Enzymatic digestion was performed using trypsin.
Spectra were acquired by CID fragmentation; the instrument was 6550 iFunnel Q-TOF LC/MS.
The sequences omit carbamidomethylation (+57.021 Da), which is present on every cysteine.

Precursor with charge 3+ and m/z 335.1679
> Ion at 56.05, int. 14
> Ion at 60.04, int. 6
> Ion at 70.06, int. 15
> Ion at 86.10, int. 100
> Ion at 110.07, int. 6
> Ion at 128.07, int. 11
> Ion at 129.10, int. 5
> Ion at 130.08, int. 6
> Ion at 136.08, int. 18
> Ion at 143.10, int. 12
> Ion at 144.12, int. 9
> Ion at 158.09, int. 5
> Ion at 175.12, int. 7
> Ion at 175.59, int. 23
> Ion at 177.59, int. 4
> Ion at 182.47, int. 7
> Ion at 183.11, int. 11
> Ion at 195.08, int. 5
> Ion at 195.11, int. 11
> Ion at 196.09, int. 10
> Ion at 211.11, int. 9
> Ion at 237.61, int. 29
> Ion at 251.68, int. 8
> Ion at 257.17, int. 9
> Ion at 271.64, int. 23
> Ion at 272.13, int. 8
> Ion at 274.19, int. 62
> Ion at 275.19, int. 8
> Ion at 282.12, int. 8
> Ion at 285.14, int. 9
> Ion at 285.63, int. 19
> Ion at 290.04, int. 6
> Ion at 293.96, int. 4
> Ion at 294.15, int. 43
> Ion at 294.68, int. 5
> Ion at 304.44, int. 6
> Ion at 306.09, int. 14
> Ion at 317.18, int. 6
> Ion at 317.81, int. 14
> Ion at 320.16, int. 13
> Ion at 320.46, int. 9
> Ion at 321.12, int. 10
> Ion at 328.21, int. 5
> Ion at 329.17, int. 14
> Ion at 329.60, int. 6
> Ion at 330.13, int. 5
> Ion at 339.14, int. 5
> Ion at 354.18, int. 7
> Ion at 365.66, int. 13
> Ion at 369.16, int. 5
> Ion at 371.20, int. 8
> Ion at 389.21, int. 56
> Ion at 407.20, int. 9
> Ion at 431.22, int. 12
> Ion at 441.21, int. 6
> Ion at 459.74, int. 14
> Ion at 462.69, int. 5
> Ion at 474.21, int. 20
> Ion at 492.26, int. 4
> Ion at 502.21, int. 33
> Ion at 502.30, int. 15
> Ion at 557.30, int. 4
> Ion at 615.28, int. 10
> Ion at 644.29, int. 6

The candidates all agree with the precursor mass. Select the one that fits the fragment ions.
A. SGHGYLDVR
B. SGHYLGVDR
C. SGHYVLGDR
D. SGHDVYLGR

SGHGYLDVR (A).

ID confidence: strong, 90%
Annotated peaks: 60.04 Imm-S, 86.10 Imm-L/I, 110.07 Imm-H, 136.08 Imm-Y, 158.09 y1-NH3, 175.12 y1, 195.11 y3²⁺, 274.19 y2, 282.12 b3, 339.14 b4, 365.66 b7²⁺, 389.21 y3, 502.21 b5, 502.30 y4, 615.28 b6